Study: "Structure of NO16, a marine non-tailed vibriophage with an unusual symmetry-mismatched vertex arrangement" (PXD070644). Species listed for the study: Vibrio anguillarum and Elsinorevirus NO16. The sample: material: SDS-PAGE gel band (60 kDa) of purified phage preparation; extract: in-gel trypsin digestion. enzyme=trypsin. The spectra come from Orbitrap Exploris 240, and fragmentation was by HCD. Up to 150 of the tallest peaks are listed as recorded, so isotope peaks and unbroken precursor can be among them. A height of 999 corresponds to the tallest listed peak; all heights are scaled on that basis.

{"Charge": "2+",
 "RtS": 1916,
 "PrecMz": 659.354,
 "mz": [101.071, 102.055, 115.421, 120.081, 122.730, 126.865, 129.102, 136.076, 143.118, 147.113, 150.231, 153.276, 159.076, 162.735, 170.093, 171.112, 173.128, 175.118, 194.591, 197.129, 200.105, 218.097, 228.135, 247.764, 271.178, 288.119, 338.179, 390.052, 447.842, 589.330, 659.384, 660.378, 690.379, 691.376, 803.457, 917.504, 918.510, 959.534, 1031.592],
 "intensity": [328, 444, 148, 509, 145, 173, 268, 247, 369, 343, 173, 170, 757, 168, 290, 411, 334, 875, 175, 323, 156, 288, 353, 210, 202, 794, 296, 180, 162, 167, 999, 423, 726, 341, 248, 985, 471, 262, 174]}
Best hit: TGEINITSIVDR
Reliability: almost certain, 99%
Cleavages seen: 7 of 11
Organism: Homo sapiens
Measured neutral mass: 1316.693 Da
Residues the ladder does not order: T1-G2, S8-D11
Matched peaks:
| m/z | ion |
|---|---|
| 102.06 | imm E |
| 159.08 | b2 |
| 175.12 | y1 |
| 288.12 | b3 |
| 589.33 | y5 |
| 690.38 | y6 |
| 691.38 | y6 M+1 |
| 803.46 | y7 |
| 917.50 | y8 |
| 918.51 | y8 M+1 |